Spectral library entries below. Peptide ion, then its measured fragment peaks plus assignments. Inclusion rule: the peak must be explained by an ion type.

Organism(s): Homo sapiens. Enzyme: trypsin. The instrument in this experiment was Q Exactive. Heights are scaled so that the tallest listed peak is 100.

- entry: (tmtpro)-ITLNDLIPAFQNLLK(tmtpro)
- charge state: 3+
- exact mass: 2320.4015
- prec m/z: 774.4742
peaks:
(316.167,17) PAF internal / (418.294,21) b1 / (444.225,20) PAFQ internal / (451.321,54) y1 / (564.405,76) y2 /
(791.533,23) y4 / (861.498,77) b5 / (974.584,95) b6 / (1087.668,100) b7 / (1234.743,45) y8
$$$$
Confidence in the match: 99%

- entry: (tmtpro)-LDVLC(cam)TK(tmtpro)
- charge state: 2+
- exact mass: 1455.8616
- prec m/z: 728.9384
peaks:
(390.305,27) a1 / (418.299,60) b1 / (451.319,100) y1 / (533.324,86) b2 / (552.367,23) y2 /
(632.393,45) b3 / (712.395,48) y3 / (745.474,45) b4 / (825.484,49) y4 / (924.550,40) y5
$$$$
Confidence in the match: 99%